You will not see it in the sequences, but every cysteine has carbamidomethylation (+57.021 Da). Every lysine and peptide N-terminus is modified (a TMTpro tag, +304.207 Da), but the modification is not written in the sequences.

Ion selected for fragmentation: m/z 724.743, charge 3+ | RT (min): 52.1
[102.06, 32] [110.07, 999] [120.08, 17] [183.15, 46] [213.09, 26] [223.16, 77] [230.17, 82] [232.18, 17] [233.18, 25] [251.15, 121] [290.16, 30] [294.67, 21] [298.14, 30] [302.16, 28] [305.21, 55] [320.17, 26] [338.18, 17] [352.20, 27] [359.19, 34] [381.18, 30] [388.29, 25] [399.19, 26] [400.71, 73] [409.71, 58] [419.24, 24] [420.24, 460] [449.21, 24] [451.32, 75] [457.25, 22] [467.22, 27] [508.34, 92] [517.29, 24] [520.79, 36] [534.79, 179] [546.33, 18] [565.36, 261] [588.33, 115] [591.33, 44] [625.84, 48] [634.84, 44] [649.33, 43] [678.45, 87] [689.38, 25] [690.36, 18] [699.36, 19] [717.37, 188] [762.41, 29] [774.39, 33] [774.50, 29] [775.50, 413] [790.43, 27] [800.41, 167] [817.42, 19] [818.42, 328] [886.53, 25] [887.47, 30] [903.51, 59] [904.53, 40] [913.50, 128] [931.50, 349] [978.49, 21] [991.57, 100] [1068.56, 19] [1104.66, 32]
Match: DPAETLHLSEPLGGK (0.99)
Elemental formula: C84[13C]14H160N20[15N]4O30
Monoisotopic mass: 2171.2083 Da
Bonds covered: 14 of 14
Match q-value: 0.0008
Protein: Deaminated glutathione amidase (NIT1, Q86X76)
Fragment matches: 110.07: Imm-H | 420.24: b1 | 775.50: y5 | 931.50: b6 | 818.42: b5 | 565.36: y3 | 717.37: b4 | 534.79: b7++ | 800.41: b5-H2O | 913.50: b6-H2O | 251.15: internal-LH | 588.33: b3 | 991.57: y7 | 508.34: y2 | 678.45: y4 | 223.16: internal-LH-CO | 451.32: y1 | 903.51: a6 | 305.21: whole tag | 625.84: b9-H2O++ | 634.84: b9++ | 591.33: b8++ | 649.33: internal-PAETLH | 904.53: y6 | 102.06: Imm-E | 1104.66: y8 | 298.14: internal-PAE | 352.20: internal-TLH | 790.43: a5 | 467.22: internal-HLSE | 399.19: internal-PAET | 320.17: internal-HLS-H2O | 689.38: a4 | 886.53: y6-H2O | 517.29: b2 | 1068.56: b7 | 699.36: b10++ | 690.36: b10-H2O++ | 338.18: internal-HLS

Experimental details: The sample originates from Homo sapiens. Time-resolved IMPRINTS-CETSA (thermal shift proteomics) study of PC3 prostate cancer cells treated with 1 mM gemfibrozil, to find proteins whose thermal stability changes over time after treatment. DMSO control and four treatment times (30 min, 2 h, 6 h, 12 h) in three biological replicates were TMT16-multiplexed per heating temperature and fractionated before LC-MS. Proteolytic enzyme: trypsin. Spectra from Q Exactive, fragmentation method HCD.